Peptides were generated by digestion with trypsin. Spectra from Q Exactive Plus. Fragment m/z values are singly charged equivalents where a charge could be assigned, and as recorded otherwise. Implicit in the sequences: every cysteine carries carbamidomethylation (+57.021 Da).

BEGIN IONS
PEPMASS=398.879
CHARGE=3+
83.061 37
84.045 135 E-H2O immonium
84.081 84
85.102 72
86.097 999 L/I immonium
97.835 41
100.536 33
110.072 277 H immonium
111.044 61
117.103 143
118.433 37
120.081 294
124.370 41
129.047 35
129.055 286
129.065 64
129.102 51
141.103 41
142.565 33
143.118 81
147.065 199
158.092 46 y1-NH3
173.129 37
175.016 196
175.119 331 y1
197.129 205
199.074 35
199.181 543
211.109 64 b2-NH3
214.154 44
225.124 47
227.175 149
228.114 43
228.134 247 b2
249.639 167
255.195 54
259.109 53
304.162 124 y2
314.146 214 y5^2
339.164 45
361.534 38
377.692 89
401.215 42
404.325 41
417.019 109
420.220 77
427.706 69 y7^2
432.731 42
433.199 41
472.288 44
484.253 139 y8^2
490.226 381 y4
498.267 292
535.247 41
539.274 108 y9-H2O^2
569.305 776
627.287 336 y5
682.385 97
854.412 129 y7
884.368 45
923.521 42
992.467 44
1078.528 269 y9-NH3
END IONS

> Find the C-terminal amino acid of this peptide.
The residue is arginine (R).

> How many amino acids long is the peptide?
10 residues.

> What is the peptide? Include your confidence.
VQINLHGEER (99%)